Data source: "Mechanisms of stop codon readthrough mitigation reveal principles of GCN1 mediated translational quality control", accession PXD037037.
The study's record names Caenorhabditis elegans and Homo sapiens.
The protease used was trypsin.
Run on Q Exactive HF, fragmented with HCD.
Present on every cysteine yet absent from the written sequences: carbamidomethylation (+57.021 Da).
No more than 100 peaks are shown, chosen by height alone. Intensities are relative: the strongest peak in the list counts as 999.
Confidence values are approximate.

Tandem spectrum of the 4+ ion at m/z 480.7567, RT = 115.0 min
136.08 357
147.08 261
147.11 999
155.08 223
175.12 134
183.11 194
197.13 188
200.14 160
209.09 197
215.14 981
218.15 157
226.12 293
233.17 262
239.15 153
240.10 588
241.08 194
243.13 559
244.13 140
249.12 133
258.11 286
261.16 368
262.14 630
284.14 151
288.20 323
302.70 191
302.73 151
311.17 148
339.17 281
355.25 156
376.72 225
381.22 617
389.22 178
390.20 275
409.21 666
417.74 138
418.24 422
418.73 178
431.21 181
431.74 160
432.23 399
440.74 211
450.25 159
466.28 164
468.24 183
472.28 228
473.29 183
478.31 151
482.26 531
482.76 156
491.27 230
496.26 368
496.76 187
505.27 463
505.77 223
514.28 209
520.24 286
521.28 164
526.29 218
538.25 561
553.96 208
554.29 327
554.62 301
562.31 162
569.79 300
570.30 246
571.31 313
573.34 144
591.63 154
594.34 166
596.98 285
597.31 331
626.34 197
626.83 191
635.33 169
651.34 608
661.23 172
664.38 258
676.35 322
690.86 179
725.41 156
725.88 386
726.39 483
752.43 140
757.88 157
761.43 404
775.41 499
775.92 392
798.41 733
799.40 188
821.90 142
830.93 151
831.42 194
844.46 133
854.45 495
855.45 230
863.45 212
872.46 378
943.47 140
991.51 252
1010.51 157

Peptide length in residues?
15 residues in total.

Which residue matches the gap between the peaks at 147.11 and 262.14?
The residue mass of aspartate (D) is 115.03, which matches the gap of 115.03.

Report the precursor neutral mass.
Using (m/z − 1.00728) × 4, the mass is 1918.998 Da.

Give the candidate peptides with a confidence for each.
1. IEQVVRPYHFLEFDK (99%)

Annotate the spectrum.
- 136.08: imm Y
- 147.11: y1
- 215.14: a2
- 243.13: b2
- 244.13: y2-H2O
- 262.14: y2
- 355.25: internal VVR
- 390.20: internal FLE
- 409.21: y3
- 468.24: y7^2
- 520.24: y4-H2O
- 538.25: y4
- 626.34: b10-H2O^2
- 635.33: b10^2
- 651.34: y5
- 676.35: y10^2
- 725.88: y11^2
- 775.41: y12^2
- 798.41: y6
- 830.93: y13-NH3^2

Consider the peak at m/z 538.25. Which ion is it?
Assignment for m/z 538.25: y4, i.e. the last 4 residues (EFDK), charge 1+.

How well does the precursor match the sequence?
m/z calculated: 480.7558. Resulting error: +1.9 ppm.

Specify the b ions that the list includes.
b2 and b10.